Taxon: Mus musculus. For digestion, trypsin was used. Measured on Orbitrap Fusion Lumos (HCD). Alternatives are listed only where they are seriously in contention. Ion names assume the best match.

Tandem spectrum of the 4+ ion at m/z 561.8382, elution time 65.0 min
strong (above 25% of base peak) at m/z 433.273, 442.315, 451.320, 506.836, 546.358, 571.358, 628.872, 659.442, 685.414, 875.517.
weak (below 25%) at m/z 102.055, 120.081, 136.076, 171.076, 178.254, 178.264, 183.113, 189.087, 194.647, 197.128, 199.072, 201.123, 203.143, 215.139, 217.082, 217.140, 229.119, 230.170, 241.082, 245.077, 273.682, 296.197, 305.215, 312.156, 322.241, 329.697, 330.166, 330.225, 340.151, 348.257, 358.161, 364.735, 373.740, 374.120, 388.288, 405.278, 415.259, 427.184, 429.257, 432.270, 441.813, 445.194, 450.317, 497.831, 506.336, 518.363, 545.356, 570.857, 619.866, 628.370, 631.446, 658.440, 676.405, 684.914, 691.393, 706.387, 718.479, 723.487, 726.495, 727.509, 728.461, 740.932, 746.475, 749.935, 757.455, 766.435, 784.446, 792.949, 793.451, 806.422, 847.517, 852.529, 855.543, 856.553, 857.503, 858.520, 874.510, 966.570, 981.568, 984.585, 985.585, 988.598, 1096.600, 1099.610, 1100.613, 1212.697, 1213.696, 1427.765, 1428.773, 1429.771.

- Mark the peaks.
  y1 (451.32); y2++ (442.32); y3++ (506.84); y4++ (571.36); y5++ (628.87); y6++ (685.41); y7++ (749.94); y8++ (793.45); b1 (433.27); b2 (546.36); b3 (659.44); b4 (746.48); b5 (875.52); b6 (988.60); y3-H2O++ (497.83); y5-H2O++ (619.87); y6-H2O++ (676.41); y7-H2O++ (740.93); y8-H2O++ (784.45); b4-H2O (728.46); b5-H2O (857.50); a1 (405.28); a2 (518.36); a3 (631.45); a4 (718.48); a5 (847.52); int LS-H2O (183.11); int SE-CO (189.09); int SE-H2O (199.07); int LS (201.12); int SE (217.08); int LD (229.12); int DE (245.08); int LSE-H2O (312.16); int LSE (330.17); int ELD-H2O (340.15); int ELD (358.16); int DEE (374.12); int SELD (445.19); int EEK(+304.21) (691.39); int DEEK(+304.21) (806.42); imm. E (102.06); intact tag (305.22)

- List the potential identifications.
  1) (+304.21)-QLLSELDEEK(+304.21)K(+304.21) (almost certain)

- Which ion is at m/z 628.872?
  It is y5++ at m/z 628.872: the last 5 residues (DEEKK), charge 2+.